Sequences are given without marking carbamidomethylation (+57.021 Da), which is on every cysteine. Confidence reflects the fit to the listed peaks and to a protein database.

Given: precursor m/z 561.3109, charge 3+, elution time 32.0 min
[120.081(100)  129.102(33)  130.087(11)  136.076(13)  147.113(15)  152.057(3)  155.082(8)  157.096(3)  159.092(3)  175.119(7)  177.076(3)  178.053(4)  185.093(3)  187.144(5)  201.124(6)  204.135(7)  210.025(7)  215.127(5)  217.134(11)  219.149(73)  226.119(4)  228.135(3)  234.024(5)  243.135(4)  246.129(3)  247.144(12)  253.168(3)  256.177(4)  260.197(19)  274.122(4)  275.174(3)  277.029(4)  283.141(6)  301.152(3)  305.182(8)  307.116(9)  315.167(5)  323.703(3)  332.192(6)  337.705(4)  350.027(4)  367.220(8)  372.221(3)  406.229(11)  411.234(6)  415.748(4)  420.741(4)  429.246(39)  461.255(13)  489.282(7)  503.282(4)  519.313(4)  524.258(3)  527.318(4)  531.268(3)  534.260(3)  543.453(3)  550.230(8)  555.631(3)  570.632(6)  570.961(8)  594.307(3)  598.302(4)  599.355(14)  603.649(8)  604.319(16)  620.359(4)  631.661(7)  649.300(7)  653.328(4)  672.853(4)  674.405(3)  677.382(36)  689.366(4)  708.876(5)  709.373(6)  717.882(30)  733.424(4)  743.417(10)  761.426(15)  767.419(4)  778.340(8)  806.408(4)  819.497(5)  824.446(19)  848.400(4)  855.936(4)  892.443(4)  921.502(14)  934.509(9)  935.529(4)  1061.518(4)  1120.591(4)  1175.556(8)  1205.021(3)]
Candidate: LRKEFSPFGTITSAK
How sure: 90%
Other possibilities: none found
PTMs: none; Theoretical neutral mass: 1680.9199 Da; Explained intensity: 37%; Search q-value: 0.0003; Protein: Polyadenylate-binding protein 1 (PABPC1, P11940); Taxon: Homo sapiens; Measured neutral mass: 1680.911 Da
Fragment ions: 120.08 immonium F, 129.10 y1-H2O, 130.09 y1-NH3, 147.11 y1, 201.12 y2-NH3, 253.17 b2-NH3, 305.18 y3, 337.71 b5^2+, 406.23 y4, 420.74 b7-H2O^2+, 461.26 y9^2+, 503.28 b8^2+, 519.31 y5, 555.63 precursor-NH3^3+, 620.36 y6, 674.41 b5, 677.38 y7, 743.42 b6-H2O, 761.43 b6, 824.45 y8, 921.50 y9

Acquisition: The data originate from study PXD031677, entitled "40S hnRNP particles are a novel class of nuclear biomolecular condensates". Organism: Homo sapiens. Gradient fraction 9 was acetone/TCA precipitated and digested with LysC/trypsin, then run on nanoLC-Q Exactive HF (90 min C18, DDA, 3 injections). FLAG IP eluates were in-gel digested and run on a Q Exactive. The sample was digested using trypsin.